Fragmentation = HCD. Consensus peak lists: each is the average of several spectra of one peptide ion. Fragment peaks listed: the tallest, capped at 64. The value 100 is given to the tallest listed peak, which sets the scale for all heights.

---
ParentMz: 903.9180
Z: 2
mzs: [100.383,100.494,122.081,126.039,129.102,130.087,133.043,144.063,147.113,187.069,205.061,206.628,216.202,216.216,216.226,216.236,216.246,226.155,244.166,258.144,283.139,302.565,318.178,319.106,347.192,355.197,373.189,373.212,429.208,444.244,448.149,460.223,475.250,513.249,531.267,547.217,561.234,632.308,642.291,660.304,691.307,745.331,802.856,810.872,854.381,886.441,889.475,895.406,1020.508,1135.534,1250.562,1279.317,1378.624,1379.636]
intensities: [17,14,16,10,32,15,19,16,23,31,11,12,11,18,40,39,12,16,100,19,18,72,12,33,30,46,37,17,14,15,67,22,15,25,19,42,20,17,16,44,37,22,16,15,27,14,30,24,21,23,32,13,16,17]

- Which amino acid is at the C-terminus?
  K, that is, lysine.

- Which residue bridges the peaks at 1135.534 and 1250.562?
  Measured gap 115.028 versus residue mass 115.027: a match to aspartate (D).

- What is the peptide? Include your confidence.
  VSNQQDDMTKNAQAEK
How sure: near certain

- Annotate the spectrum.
  y1-H2O at 129.10, y1-NH3 at 130.09, y1 at 147.11, y2-H2O at 258.14, b3-H2O at 283.14, y3 at 347.19, b4 at 429.21, y4 at 475.25, y13-NH3++ at 745.33, y14++ at 810.87, y15++ at 854.38, y8 at 889.48, p-NH3++ at 895.41, y9 at 1020.51, y10 at 1135.53, y11 at 1250.56, y12 at 1378.62, y12 iso1 at 1379.64

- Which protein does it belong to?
  Translation initiation factor IF-2 (infB, P0A705), residues 158 to 173.

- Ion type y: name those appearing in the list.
  y1, y3, y4, y8, y9, y10, y11, y12, y14 and y15.

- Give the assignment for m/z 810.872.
  m/z 810.872 is due to y14++, that is, the last 14 residues (NQQDDMTKNAQAEK), charge 2+.